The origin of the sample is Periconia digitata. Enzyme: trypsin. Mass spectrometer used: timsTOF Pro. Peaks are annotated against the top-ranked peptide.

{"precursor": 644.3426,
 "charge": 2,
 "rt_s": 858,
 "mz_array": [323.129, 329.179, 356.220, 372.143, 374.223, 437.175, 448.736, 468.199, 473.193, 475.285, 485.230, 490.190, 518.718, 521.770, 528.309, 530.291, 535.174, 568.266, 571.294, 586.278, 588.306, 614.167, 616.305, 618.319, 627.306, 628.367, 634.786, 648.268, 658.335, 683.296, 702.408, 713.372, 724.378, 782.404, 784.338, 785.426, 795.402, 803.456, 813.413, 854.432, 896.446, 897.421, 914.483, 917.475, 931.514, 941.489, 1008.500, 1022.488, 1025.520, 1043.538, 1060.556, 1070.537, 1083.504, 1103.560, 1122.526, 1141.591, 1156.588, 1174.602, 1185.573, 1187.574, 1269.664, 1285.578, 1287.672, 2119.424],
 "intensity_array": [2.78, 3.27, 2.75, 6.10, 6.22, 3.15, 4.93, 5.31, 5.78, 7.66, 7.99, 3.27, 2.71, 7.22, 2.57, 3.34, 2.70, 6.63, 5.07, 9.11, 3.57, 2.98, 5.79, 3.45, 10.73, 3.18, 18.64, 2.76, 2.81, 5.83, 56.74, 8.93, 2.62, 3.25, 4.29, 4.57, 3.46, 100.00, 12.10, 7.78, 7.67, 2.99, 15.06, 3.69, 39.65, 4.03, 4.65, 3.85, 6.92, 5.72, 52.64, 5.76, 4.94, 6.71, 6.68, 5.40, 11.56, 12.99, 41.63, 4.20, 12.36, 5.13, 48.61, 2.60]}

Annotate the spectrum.
475.285 [y4] | 702.408 [y7 +GGL] | 803.456 [y8 +T] | 931.514 [y9 +Q] | 1060.556 [y10 +E] | 1174.602 [y11 +N] | 485.230 [b4] | 586.278 [b5 +T] | 813.413 [b8 +GGL] | 1141.591 [b11 +TQV] | 628.367 [y6-NH3] | 914.483 [y9-NH3] | 1043.538 [y10-NH3] | 521.770 [y10-H2O(2+)] | 1156.588 [y11-H2O] | 468.199 [b4-NH3] | 568.266 [b5-H2O] | 683.296 [b7-NH3] | 795.402 [b8-H2O] | 896.446 [b9-H2O] | 897.421 [b9-NH3] | 329.179 [a3] | 473.193 [int. NEQT]

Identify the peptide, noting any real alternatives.
LNEQTGGLTQVK
Reliability: 0.99

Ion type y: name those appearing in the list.
y4, y7, y8, y9, y10 and y11.

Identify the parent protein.
Presequence protease, mitochondrial (PDIGIT_LOCUS15026, A0A9W4XX29), residues 742 to 753.

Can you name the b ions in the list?
b4, b5, b8 and b11.

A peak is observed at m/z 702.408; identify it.
For m/z 702.408, the assignment is y7: the last 7 residues (GGLTQVK), charge 1+.